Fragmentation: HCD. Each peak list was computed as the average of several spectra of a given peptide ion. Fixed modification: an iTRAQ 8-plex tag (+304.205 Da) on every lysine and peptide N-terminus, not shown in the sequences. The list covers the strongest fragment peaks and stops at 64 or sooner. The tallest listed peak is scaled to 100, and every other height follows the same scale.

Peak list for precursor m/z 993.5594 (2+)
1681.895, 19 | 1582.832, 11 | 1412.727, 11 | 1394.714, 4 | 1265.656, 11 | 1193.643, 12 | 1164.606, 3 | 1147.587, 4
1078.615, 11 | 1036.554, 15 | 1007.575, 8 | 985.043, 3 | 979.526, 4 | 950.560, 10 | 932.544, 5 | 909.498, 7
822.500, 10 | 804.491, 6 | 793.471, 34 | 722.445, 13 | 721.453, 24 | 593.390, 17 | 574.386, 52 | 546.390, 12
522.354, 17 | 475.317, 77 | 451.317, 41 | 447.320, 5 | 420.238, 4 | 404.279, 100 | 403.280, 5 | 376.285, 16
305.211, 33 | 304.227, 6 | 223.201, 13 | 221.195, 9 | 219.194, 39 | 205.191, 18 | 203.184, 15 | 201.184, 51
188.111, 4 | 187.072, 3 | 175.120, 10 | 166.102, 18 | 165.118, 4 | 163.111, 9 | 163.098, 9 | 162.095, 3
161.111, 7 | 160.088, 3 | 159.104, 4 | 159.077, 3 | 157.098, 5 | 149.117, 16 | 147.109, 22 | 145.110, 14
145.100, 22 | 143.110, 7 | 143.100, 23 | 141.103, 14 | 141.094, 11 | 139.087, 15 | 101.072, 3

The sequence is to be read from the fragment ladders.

Neutral mass 1985.104 Da (precursor m/z 993.5594, 2+).

y series, C-terminal end first, starting from the mass of water plus a proton (19.018):
y1 451.317: +432.299 = K(+304.21)
y2 522.354: +71.037 = A
y3 593.390: +71.036 = A
y5 793.471: +200.081 = a gap that fits A + E, or C + P (order open)
y7 979.526: +186.055 = a gap that fits A + D, or E + G (order open)
y8 1036.554: +57.028 = G
y9 1164.606: +128.052 = Q
y10 1265.656: +101.050 = T
y11 1412.727: +147.071 = F
y13 1582.832: +170.105 = a gap that fits A + V, or G + L/I (order open)
Delta (MH+ - last y): 403.28 = V with the terminal +304.21

Reading the b ions from the N-terminus, with a proton (1.007) as the start:
b1 404.279: +403.272 = V with the terminal +304.21
b2 475.317: +71.038 = A
b3 574.386: +99.069 = V
b4 721.453: +147.067 = F
b5 822.500: +101.047 = T
b6 950.560: +128.060 = Q
b7 1007.575: +57.015 = G
b8 1078.615: +71.040 = A
b9 1193.643: +115.028 = possibly D

The steps fix VAVFTQGA[115.028 Da][200.081 Da]AAK, where a mass stands for residues that they leave open.

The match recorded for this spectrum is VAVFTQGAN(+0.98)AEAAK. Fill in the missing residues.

The gap of 115.028 is N(+0.98), calculated 115.027.
The gap of 200.081 is AE, calculated 200.080.
Its calculated mass is 1985.104 Da, and the precursor gives 1985.104.

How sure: high, 99%
Assignments: 404.279 -> b1, 475.317 -> b2, 574.386 -> b3, 451.317 -> y1, 793.471 -> y5, 305.211 -> tag ion, 721.453 -> b4, 593.390 -> y3, 522.354 -> y2, 376.285 -> a1, 1036.554 -> y8, 722.445 -> b4 isotope, 1193.643 -> b9, 546.390 -> a3, 1412.727 -> y11, 1265.656 -> y10, 1582.832 -> y13, 1078.615 -> b8, 822.500 -> b5, 950.560 -> b6, 1007.575 -> b7, 804.491 -> b5-H2O, 447.320 -> a2, 932.544 -> b6-H2O, 1394.714 -> y11-H2O, 979.526 -> y7, 1147.587 -> y9-NH3, 985.043 -> precursor-NH3++, 1164.606 -> y9, 187.072 -> int AN(+0.98), 101.072 -> immonium Q, 159.077 -> int AN(+0.98)-CO